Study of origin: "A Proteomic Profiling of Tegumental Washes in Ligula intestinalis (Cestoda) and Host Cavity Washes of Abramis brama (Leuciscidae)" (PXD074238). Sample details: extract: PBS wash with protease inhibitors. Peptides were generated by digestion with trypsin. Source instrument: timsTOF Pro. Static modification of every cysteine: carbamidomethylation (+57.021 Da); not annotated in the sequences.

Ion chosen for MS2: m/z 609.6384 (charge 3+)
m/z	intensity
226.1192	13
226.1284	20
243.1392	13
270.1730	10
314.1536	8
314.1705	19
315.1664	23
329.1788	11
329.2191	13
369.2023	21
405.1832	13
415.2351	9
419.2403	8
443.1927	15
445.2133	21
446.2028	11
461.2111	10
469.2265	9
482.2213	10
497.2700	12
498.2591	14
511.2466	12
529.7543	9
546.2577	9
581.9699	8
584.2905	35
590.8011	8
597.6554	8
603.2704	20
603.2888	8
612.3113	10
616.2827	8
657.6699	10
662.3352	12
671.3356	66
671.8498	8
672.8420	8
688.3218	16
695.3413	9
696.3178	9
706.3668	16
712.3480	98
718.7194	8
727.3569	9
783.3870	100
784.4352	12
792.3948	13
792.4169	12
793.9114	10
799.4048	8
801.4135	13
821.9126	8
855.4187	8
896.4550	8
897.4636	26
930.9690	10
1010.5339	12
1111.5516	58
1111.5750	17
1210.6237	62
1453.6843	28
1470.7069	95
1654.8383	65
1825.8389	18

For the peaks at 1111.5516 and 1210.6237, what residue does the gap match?
Subtraction gives 99.0721, which matches the residue mass of valine (V) (99.0684).

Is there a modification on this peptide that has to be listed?
No reportable modification.

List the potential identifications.
ATAIEMVTNLAQSQHGR [confident]

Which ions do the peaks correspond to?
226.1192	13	b3-H2O
226.1284	20	unassigned
243.1392	13	unassigned
270.1730	10	unassigned
314.1536	8	unassigned
314.1705	19	AIE internal
315.1664	23	VTN internal
329.1788	11	TNL internal
329.2191	13	unassigned
369.2023	21	y3
405.1832	13	unassigned
415.2351	9	unassigned
419.2403	8	unassigned
443.1927	15	unassigned
445.2133	21	AIEM internal
446.2028	11	MVTN internal
461.2111	10	unassigned
469.2265	9	unassigned
482.2213	10	unassigned
497.2700	12	unassigned
498.2591	14	unassigned
511.2466	12	unassigned
529.7543	9	unassigned
546.2577	9	unassigned
581.9699	8	unassigned
584.2905	35	y5
590.8011	8	unassigned
597.6554	8	unassigned
603.2704	20	unassigned
603.2888	8	unassigned
612.3113	10	unassigned
616.2827	8	unassigned
657.6699	10	unassigned
662.3352	12	y12-H2O^2
671.3356	66	y12^2
671.8498	8	unassigned
672.8420	8	unassigned
688.3218	16	unassigned
695.3413	9	unassigned
696.3178	9	unassigned
706.3668	16	unassigned
712.3480	98	y6
718.7194	8	unassigned
727.3569	9	y13-NH3^2
783.3870	100	y7
784.4352	12	unassigned
792.3948	13	y14^2
792.4169	12	unassigned
793.9114	10	unassigned
799.4048	8	b8-H2O
801.4135	13	unassigned
821.9126	8	unassigned
855.4187	8	unassigned
896.4550	8	y8
897.4636	26	unassigned
930.9690	10	unassigned
1010.5339	12	unassigned
1111.5516	58	y10
1111.5750	17	unassigned
1210.6237	62	y11
1453.6843	28	y13-NH3
1470.7069	95	y13
1654.8383	65	y15
1825.8389	18	unassigned

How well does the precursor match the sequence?
Calculated m/z: 609.6441; error: -9.4 ppm.

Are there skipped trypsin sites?
None.

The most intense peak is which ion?
m/z 783.3870 is labelled y7, which refers to the last 7 residues (AQSQHGR), charge 1+.